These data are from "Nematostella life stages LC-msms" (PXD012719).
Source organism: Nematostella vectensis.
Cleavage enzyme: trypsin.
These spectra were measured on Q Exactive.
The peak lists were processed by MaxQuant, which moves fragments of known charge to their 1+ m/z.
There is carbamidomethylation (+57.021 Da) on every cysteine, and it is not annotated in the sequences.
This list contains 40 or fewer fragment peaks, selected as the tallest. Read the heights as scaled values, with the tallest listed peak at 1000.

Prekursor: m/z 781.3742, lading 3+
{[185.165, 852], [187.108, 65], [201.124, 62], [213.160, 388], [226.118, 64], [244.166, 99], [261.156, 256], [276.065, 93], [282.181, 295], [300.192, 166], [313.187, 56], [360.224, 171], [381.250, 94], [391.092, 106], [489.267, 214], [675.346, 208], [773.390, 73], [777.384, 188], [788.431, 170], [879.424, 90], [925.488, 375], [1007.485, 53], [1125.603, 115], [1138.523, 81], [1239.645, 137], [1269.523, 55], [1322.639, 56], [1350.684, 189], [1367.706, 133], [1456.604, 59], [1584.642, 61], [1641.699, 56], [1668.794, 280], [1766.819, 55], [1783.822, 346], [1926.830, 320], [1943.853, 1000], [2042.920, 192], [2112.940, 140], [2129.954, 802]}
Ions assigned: 185.165 is a2+, 187.108 is internal SV, 201.124 is internal IS, 213.160 is b2+, 261.156 is y2+, 276.065 is internal CD, 282.181 is b3-H2O+, 300.192 is b3+, 360.224 is y3+, 381.250 is b4-H2O+, 391.092 is internal CDD, 489.267 is y4+, 675.346 is y5+, 777.384 is y13++, 788.431 is y6+, 925.488 is y7+, 1125.603 is y9+, 1239.645 is y10+, 1350.684 is y11-NH3+, 1367.706 is y11+, 1668.794 is y14+, 1783.822 is y15+, 1926.830 is y16-NH3+, 1943.853 is y16+, 2042.920 is y17+, 2112.940 is y18-NH3+, 2129.954 is y18+
Sequence: VISVCDDGEQNSIHLWEVNK (firm)
Modified residues: only the fixed ones | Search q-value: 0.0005 | Protein match: Lethal giant larvae homologue 2 domain-containing protein (NEMVEDRAFT_v1g85009, A7RKR7) | Position in protein: 93-112 | Order taken from the database: V1-I2, G8-E9, S12-I13, N19-K20